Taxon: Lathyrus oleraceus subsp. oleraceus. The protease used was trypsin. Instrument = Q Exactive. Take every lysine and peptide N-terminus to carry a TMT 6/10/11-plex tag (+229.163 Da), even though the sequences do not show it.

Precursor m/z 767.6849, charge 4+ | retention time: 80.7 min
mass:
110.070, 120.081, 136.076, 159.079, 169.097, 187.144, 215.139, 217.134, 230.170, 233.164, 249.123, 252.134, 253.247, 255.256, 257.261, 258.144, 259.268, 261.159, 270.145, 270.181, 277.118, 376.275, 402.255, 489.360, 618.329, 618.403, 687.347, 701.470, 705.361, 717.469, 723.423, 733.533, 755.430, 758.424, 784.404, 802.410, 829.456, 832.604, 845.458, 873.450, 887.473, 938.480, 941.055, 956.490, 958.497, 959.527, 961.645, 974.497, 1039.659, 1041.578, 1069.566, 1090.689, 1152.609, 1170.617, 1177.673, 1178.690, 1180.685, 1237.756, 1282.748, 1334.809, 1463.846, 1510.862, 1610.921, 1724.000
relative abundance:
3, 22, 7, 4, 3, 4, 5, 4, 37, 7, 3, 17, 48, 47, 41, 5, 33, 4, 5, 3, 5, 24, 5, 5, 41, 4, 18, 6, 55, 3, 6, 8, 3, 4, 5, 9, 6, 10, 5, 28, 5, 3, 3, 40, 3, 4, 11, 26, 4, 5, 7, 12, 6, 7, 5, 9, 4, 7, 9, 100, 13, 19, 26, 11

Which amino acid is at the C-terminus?
K = lysine.

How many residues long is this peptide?
22 amino acid residues.

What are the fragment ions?
1334.809 [y7+]; 705.361 [b5+]; 618.329 [b4+]; 956.490 [b8-H2O+]; 230.170 [cleaved tag]; 873.450 [b7+]; 974.497 [b8+]; 1610.921 [y9+]; 376.275 [y1+]; 120.081 [imm F]; 687.347 [b5-H2O+]; 252.134 [internal-PAT-H2O]; 1463.846 [y8+]; 1090.689 [y5+]; 961.645 [y4+]; 1724.000 [y10+]; 832.604 [y3+]; 802.410 [b6+]; 733.533 [y2+]; 1069.566 [b9-H2O+]; 1170.617 [b10-H2O+]; 1237.756 [y6+]; 233.164 [internal-IF-CO]; 723.423 [y8-H2O++]; 845.458 [a7+]; 784.404 [b6-H2O+]; 215.139 [internal-TL]; 270.145 [internal-PAT]; 402.255 [b2+]; 277.118 [internal-FE]; 258.144 [internal-TGV]; 187.144 [internal-TL-CO]; 261.159 [internal-IF]; 249.123 [internal-FE-CO]; 270.181 [internal-GVI]; 169.097 [internal-PA]

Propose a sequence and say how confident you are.
ATTDSPATLTGVIFEPFEEVKK
Reliability: confident, 99%

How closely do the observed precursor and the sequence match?
The deviation from the calculated m/z of 767.6847 is +0.2 ppm.

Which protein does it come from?
Ferritin (KIW84_076769, A0A9D4W0Q4, Pisum sativum), residues 46 to 67.